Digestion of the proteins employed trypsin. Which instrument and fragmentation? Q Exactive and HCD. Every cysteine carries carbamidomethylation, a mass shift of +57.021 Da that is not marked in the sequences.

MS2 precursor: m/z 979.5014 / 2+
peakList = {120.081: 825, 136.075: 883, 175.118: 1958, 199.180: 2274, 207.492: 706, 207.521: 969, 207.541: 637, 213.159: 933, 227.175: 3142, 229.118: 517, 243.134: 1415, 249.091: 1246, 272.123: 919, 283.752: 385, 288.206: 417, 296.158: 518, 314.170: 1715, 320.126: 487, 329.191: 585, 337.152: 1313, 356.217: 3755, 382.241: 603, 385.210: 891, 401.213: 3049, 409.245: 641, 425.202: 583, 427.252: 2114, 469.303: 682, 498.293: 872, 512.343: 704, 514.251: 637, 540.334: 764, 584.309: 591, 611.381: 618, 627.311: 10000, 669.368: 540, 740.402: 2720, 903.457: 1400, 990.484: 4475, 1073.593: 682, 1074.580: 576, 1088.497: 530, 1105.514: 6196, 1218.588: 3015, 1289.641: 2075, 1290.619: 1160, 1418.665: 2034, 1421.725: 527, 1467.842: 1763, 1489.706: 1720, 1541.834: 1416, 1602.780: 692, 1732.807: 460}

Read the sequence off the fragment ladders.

Precursor record: m/z 979.5014 | charge 2+ | neutral mass 1956.988 Da.

The y ions, taken from the C-terminus, build up from water plus a proton (19.018):
y1 175.118: +156.100 = R
y3 401.213: +226.095 = a gap that may be E + P (this step gives no order)
y5 627.311: +226.098 = a gap that may be E + P (this step gives no order)
y6 740.402: +113.091 = L/I
y7 903.457: +163.055 = Y
y8 990.484: +87.027 = S
y9 1105.514: +115.030 = D
y10 1218.588: +113.074 = L/I
y11 1289.641: +71.053 = A
y12 1418.665: +129.024 = E
y13 1489.706: +71.041 = A
y14 1602.780: +113.074 = L/I
Whole peptide (MH+) minus the last y ion: 355.22 = a gap of unknown composition

Reading the b ions from the N-terminus, with a proton (1.007) as the start:
b2 227.175: +226.168 = tentatively L/I + L/I
b3 356.217: +129.042 = E
b4 469.303: +113.086 = L/I
b5 540.334: +71.031 = A

So far the sequence reads {226.168}ELAEALDSYL{226.098}{226.095}R, with masses in place of the unread parts. Mass does not tell L from I, so L stands for either.

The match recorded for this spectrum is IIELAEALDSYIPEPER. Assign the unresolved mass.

The gap of 226.168 is II, calculated 226.168.
The gap of 226.098 is PE, calculated 226.095.
The gap of 226.095 is PE, calculated 226.095.
Total: 1957.004 Da calculated, 1956.988 Da from the precursor.

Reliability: 90%
What each peak is:
mz,ion
175.118,y1
401.213,y3
627.311,y5
740.402,y6
903.457,y7
990.484,y8
1105.514,y9
1218.588,y10
1289.641,y11
1418.665,y12
1489.706,y13
1602.780,y14
227.175,b2
356.217,b3
469.303,b4
540.334,b5
1088.497,y9-NH3
199.180,a2
512.343,a5
229.118,LD internal
243.134,IE internal
272.123,AEA internal
296.158,ELA-H2O internal
314.170,ELA internal
385.210,LAEA internal
427.252,IELA internal
136.075,imm. Y